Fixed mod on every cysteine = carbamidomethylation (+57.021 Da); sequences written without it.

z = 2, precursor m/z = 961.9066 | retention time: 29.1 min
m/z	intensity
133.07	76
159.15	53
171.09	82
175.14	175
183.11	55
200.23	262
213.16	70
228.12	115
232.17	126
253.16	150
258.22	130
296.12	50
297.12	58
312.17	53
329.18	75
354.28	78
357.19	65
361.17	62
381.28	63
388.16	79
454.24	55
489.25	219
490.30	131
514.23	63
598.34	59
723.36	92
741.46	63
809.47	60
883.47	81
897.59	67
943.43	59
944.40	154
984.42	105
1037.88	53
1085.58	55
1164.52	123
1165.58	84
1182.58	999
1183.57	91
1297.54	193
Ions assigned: 175.14 y1 | 232.17 y2 | 361.17 y3 | 723.36 y6 | 883.47 y7 | 984.42 y8 | 1085.58 y9 | 1182.58 y10 | 1297.54 y11 | 228.12 b2 | 388.16 b3 | 741.46 b6 | 1164.52 y10-H2O | 200.23 a2 | 598.34 a5 | 489.25 b4 or y4 | 1165.58 y10-H2O+i | 1183.57 y10+i
Proposed sequence: NLCTHDPTTCSFQEGR
Est. probability: 99%
Could also be: none found
Modified residues: only the fixed ones
Chemical formula: C77H119N25O29S2
Calculated monoisotopic mass: 1921.8047 Da
Mass error: -3.1 ppm
Matched intensity: 64%
Bond coverage: 11 of 15
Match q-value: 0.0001
From protein: Plexin-A2 (PLXNA2, O75051)
Precursor neutral mass: 1921.799 Da
Residues whose order the peaks leave open: N1-L2, T4-H5, S11-Q13

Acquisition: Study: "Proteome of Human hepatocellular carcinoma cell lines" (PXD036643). The specimen is from Homo sapiens. Proteins were digested with trypsin. Fragmentation was carried out by HCD, with Q Exactive HF as the instrument. Fragments were measured at unit resolution, so match them within 0.5 m/z.